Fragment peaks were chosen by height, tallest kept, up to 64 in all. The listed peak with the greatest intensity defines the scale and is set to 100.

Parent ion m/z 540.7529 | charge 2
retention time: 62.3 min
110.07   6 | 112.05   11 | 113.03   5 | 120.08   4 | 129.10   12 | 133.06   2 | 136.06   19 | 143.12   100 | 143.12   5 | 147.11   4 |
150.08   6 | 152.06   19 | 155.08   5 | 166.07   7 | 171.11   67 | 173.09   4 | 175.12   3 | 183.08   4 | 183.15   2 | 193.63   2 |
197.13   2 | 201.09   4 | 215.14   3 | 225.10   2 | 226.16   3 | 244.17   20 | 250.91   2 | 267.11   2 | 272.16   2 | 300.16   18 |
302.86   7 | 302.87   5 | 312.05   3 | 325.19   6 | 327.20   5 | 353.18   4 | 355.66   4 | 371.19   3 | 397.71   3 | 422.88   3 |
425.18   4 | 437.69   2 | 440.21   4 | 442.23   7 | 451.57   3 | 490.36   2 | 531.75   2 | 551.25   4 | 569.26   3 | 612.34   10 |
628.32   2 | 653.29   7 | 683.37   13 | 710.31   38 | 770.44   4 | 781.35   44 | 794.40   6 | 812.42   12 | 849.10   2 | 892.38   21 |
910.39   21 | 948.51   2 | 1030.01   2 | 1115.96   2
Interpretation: GLEAGLDT(ph)PK
Estimated probability: 0.99
Modified residues: phosphorylation on T8; Monoisotopic mass: 1079.4900 Da; Intensity explained: 71%; Bonds covered: 7 of 9; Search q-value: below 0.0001; Protein: Protein phosphatase 1 regulatory subunit 29 (ELFN2, Q5R3F8); Protein's organism: Homo sapiens; Neutral mass: 1079.491 Da; Order taken from the database: G1-L2, L6-D7
Annotation: 147.11 (y_1), 244.17 (y_2), 425.18 (y_3), 653.29 (y_5), 710.31 (y_6), 355.66 (y_6^2), 781.35 (y_7), 910.39 (y_8), 171.11 (b_2), 300.16 (b_3), 371.19 (b_4), 129.10 (y_1-H2O), 226.16 (y_2-H2O), 327.20 (y_3-H3PO4), 442.23 (y_4-H3PO4), 612.34 (y_6-H3PO4), 683.37 (y_7-H3PO4), 812.42 (y_8-H3PO4), 892.38 (y_8-H2O), 353.18 (b_4-H2O), 143.12 (a_2), 272.16 (a_3), 531.75 (p-H2O^2), 173.09 (int. EA-CO), 183.08 (int. EA-H2O), 201.09 (int. EA)

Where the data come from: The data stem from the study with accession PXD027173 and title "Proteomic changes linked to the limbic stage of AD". Taxon: Homo sapiens. Sample details: material: brain tissue, entorhinal cortex; clinical group: Alzheimer's disease (Braak stage III-IV); extract: Fe(III)-IMAC phosphopeptide enrichment. Enzymatic digestion was performed using trypsin. Recorded with HCD fragmentation (instrument: Q Exactive HF).